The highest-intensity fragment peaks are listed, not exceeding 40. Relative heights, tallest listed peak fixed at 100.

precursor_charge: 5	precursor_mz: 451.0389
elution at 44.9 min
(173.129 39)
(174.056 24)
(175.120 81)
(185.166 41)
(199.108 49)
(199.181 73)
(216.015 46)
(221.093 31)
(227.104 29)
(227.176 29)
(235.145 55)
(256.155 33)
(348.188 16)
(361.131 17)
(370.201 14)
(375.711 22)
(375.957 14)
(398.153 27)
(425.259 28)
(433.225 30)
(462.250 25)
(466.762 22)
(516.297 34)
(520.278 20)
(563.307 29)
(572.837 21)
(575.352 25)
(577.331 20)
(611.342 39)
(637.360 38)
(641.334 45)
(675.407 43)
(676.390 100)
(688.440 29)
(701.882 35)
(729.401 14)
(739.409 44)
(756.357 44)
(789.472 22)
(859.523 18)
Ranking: {"YVKEMTPEEIVNSRPFRR": "90%"}
PTMs: none
Error: +0.1 ppm
Intensity explained: 22%
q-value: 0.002
Taxon: Plasmodium falciparum
Ions assigned:
y1: 175.12
a2: 235.15
y7++: 466.76
y8++: 516.30
b4: 520.28
y9++: 572.84
y10++: 637.36
y11++: 701.88

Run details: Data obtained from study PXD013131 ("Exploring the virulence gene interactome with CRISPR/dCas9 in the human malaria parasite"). The sample is from Plasmodium falciparum 3D7. Experimental condition: strain: 3D7. Proteins were subjected to digestion with trypsin. MS instrument: Q Exactive HF-X | fragmentation: HCD.